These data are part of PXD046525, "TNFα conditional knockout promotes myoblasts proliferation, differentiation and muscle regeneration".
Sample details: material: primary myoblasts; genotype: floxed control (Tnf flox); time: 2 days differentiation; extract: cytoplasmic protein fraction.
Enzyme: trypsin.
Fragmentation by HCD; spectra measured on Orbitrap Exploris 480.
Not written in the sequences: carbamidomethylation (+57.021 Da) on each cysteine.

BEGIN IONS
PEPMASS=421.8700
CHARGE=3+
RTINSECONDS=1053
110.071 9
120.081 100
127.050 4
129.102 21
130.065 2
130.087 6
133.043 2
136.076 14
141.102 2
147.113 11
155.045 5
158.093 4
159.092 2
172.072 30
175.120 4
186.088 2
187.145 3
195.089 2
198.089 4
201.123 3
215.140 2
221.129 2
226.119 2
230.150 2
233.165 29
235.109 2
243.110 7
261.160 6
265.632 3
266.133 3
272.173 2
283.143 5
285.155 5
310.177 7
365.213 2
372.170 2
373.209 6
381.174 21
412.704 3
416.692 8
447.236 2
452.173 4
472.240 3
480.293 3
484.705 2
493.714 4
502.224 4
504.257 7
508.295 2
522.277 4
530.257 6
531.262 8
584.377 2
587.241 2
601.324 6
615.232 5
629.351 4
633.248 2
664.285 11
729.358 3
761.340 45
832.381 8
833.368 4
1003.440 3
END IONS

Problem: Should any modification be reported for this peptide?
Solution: Negative.

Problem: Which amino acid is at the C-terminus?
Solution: Lysine [K].

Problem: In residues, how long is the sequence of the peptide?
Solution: 11 residues.

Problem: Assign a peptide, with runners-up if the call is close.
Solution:
1) FLGNAPCGHYK, firm, 99%

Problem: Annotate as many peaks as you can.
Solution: 147.113 y1 | 310.177 y2 | 447.236 y3 | 504.257 y4 | 664.285 y5 | 761.340 y6 | 381.174 y6²⁺ | 832.381 y7 | 416.692 y7²⁺ | 1003.440 y9 | 502.224 y9²⁺ | 261.160 b2 | 129.102 y1-H2O | 130.087 y1-NH3 | 493.714 y9-NH3²⁺ | 233.165 a2 | 158.093 internal-NA-CO | 172.072 internal-GN | 186.088 internal-NA | 195.089 internal-GH | 243.110 internal-GNA | 285.155 internal-LGN | 452.173 internal-PCGH | 615.232 internal-PCGHY | 110.071 imm H | 120.081 imm F | 133.043 imm C(cam) | 136.076 imm Y